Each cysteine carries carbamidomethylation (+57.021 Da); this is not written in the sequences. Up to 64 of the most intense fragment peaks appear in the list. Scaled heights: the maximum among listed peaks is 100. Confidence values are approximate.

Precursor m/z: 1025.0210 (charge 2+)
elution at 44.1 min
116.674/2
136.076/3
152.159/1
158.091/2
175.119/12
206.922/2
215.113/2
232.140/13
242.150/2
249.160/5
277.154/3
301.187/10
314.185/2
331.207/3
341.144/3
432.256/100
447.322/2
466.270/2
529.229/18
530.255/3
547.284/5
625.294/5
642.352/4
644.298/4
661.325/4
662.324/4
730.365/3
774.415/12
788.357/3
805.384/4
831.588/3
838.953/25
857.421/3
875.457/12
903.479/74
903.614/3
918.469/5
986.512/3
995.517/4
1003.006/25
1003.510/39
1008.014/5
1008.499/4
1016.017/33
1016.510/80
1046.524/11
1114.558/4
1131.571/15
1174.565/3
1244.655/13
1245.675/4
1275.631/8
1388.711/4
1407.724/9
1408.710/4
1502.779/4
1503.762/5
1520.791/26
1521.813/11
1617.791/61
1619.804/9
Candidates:
1. GGEERLYLQQTLNDTVGR 0.99
Modifications: none
Theoretical neutral mass: 2048.0287 Da
Mass error: -0.6 ppm
Share of listed intensity explained: 85%
Bonds covered: 15 of 17
Species: Homo sapiens
Measured neutral mass: 2048.027 Da
Fragment annotation:
116.674/2 <?>
136.076/3 <Y immonium>
152.159/1 <?>
158.091/2 <y1-NH3>
175.119/12 <y1>
206.922/2 <?>
215.113/2 <y2-NH3>
232.140/13 <y2>
242.150/2 <LQ internal>
249.160/5 <LY-CO internal>
277.154/3 <LY internal>
301.187/10 <?>
314.185/2 <y3-NH3>
331.207/3 <y3>
341.144/3 <?>
432.256/100 <y4>
447.322/2 <?>
466.270/2 <?>
529.229/18 <b5>
530.255/3 <y5-NH3>
547.284/5 <y5>
625.294/5 <b6-NH3>
642.352/4 <?>
644.298/4 <y6-NH3>
661.325/4 <y6>
662.324/4 <?>
730.365/3 <?>
774.415/12 <y7>
788.357/3 <b7-NH3>
805.384/4 <b7>
831.588/3 <?>
838.953/25 <y14^2>
857.421/3 <?>
875.457/12 <y8>
903.479/74 <y15^2>
903.614/3 <?>
918.469/5 <b8>
986.512/3 <?>
995.517/4 <?>
1003.006/25 <?>
1003.510/39 <y9>
1008.014/5 <?>
1008.499/4 <?>
1016.017/33 <parent-H2O^2>
1016.510/80 <parent-NH3^2>
1046.524/11 <b9>
1114.558/4 <y10-NH3>
1131.571/15 <y10>
1174.565/3 <b10>
1244.655/13 <y11>
1245.675/4 <?>
1275.631/8 <b11>
1388.711/4 <b12>
1407.724/9 <y12>
1408.710/4 <?>
1502.779/4 <b13>
1503.762/5 <y13-NH3>
1520.791/26 <y13>
1521.813/11 <?>
1617.791/61 <b14>
1619.804/9 <?>

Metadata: Derived from Homo sapiens. The digest was prepared with trypsin. The data were collected using HCD fragmentation.